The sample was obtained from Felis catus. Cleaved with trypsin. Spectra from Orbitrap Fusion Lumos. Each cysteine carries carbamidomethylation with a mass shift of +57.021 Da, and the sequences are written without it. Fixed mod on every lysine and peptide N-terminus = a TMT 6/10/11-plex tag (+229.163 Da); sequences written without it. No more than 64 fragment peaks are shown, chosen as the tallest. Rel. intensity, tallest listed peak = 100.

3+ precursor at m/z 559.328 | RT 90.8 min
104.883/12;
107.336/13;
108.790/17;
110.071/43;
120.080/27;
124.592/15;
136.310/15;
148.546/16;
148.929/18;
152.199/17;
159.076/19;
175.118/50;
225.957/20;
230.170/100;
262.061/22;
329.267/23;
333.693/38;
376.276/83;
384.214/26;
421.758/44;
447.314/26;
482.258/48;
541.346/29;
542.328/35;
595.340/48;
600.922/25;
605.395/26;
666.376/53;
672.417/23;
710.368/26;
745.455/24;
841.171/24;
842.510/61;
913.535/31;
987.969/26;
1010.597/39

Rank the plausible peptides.
DHLAPAPGLLSLSR (very high, 99%)

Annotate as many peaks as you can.
110.071: imm(H), 175.118: y1+, 230.170: tag ion, 333.693: b4++, 421.758: y8++, 482.258: b2+, 595.340: b3+, 666.376: b4+, 745.455: y7+, 842.510: y8+, 913.535: y9+, 1010.597: y10+

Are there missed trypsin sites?
No missed sites.

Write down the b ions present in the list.
b2, b3 and b4.